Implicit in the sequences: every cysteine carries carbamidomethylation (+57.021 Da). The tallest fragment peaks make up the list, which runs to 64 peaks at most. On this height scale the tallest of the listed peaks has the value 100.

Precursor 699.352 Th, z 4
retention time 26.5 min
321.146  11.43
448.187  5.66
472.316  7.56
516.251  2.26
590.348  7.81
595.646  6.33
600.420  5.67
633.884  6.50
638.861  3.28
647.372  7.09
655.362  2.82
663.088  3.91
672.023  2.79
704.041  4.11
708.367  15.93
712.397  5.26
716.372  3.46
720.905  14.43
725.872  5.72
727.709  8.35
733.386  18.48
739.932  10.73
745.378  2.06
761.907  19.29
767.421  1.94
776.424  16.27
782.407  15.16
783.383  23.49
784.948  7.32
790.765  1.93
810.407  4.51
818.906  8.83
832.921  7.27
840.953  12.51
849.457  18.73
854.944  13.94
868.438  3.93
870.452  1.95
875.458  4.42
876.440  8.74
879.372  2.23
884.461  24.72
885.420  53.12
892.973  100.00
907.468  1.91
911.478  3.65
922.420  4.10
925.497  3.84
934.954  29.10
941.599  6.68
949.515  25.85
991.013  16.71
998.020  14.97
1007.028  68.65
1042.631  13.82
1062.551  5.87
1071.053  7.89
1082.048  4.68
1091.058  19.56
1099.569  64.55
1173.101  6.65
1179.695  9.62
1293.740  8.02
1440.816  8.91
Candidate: GAGYTFGQDISEQFNHTNNLKLIAR - 0.99
PTMs: none
Molecular formula: C123H188N36O39
Monoisotopic mass: 2793.3834 Da
Share of listed intensity explained: 64%
Residues whose order the peaks leave open: G1-G3, Y4-T5, N18-L20, L22-R25
Assignments: [(472.316, "y4"), (590.348, "y10^2+"), (595.646, "y15^3+"), (600.420, "y5"), (638.861, "y11-17^2+"), (647.372, "y11^2+"), (712.397, "y12-17^2+"), (720.905, "y12^2+"), (733.386, "y19^3+"), (776.424, "y13-17^2+"), (782.407, "y20^3+"), (784.948, "y13^2+"), (840.953, "y14-17^2+"), (849.457, "y14^2+"), (870.452, "y22^3+"), (879.372, "b9-18"), (884.461, "y15-17^2+"), (892.973, "y15^2+"), (941.599, "y8"), (949.515, "y16^2+"), (998.020, "y17-18^2+"), (1007.028, "y17^2+"), (1042.631, "y9"), (1062.551, "y18-17^2+"), (1071.053, "y18^2+"), (1091.058, "y19-17^2+"), (1099.569, "y19^2+"), (1173.101, "y20^2+"), (1179.695, "y10"), (1293.740, "y11"), (1440.816, "y12")]

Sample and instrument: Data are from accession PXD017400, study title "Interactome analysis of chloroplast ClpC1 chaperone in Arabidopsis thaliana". Organism: Arabidopsis thaliana. The sample: material: rosette leaf, StrepTactin affinity eluate. Peptides were produced with trypsin as the protease. The experiment used Q Exactive as its mass spectrometer.